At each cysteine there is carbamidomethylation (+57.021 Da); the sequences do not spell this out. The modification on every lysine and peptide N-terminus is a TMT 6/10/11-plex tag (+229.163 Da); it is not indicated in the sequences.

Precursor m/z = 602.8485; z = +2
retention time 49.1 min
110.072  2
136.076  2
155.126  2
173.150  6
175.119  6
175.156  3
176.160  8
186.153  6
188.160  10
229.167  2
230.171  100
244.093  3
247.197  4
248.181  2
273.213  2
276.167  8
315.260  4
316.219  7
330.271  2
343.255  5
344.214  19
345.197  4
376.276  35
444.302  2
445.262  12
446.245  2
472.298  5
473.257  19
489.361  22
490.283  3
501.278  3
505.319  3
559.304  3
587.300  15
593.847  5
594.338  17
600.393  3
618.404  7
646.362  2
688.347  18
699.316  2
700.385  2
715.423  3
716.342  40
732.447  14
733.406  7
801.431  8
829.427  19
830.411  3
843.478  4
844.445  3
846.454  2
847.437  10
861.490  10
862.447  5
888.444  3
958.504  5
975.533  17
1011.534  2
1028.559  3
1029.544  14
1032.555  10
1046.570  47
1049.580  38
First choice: GGNEEIK
Certainty: toss-up
Other possibilities: n/a
Precursor neutral mass: 1203.682 Da
Assigned peaks: 230.171 (cleaved tag); 316.219 (a2); 344.214 (b2); 376.276 (y1); 489.361 (y2); 559.304 (a4); 587.300 (b4); 593.847 (parent-H2O++); 594.338 (parent-NH3++); 600.393 (y3-H2O); 618.404 (y3); 688.347 (a5); 699.316 (b5-NH3); 716.342 (b5); 801.431 (a6); 829.427 (b6); 843.478 (y5-H2O); 861.490 (y5)

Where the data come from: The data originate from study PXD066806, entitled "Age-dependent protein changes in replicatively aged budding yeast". Sample from Saccharomyces cerevisiae. Sample details: strain: BY4743 (diploid); material: isolated nuclei. Enzyme: trypsin. For these measurements the instrument was Q Exactive.